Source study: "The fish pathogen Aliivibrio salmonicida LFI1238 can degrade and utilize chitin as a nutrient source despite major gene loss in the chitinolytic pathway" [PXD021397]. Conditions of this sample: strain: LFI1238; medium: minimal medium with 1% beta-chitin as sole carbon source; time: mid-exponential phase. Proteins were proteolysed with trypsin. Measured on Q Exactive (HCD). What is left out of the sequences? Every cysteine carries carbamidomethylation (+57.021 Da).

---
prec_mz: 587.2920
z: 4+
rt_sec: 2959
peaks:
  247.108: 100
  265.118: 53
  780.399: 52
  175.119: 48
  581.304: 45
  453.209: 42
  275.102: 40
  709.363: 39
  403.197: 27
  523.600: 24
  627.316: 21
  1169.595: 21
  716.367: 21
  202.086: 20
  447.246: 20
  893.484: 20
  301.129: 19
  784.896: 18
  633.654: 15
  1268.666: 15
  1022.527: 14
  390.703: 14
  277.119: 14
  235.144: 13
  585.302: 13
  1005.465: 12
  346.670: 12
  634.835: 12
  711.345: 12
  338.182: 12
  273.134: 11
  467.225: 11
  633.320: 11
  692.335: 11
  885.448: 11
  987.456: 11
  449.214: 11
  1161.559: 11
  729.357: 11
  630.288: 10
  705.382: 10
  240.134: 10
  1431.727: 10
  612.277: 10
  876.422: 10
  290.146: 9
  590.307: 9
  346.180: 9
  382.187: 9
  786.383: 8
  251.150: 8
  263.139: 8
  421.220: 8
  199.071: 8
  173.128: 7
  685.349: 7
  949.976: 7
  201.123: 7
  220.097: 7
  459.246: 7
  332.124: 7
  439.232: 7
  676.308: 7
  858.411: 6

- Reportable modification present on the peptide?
  No.

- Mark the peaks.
  175.119 -> y1 +R | 290.146 -> y2 +D | 453.209 -> y3 +Y | 581.304 -> y4 +K | 709.363 -> y5 +Q | 780.399 -> y6 +A | 390.703 -> y6++ | 893.484 -> y7 +L | 447.246 -> y7++ | 1022.527 -> y8 +E | 1169.595 -> y9 +F | 585.302 -> y9++ | 1268.666 -> y10 +V | 634.835 -> y10++ | 1431.727 -> y11 +Y | 716.367 -> y11++ | 784.896 -> y12++ +H | 523.600 -> y12+++ | 590.307 -> y14+++ +SL | 633.320 -> y15+++ +E | 685.349 -> y17+++ +GV | 692.335 -> y5-NH3 | 346.180 -> y5-H2O++ | 346.670 -> y5-NH3++ | 382.187 -> y6-NH3++ | 275.102 -> b2-H2O | 332.124 -> b3-H2O | 265.118 -> a2 | 173.128 -> internal SL-CO | 201.123 -> internal SL | 235.144 -> internal YV-CO | 251.150 -> internal LH | 263.139 -> internal YV | 273.134 -> internal HY-CO | 277.119 -> internal FE | 301.129 -> internal HY | 338.182 -> internal SLH | 467.225 -> internal ESLH | 633.654 -> y15+++ iso1

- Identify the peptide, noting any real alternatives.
  1) EYGVESLHYVFELAQKYDR | secure

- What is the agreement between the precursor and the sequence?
  The error is +2.6 ppm relative to the theoretical m/z of 587.2905.

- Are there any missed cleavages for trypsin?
  1, on the C-terminal side of K16.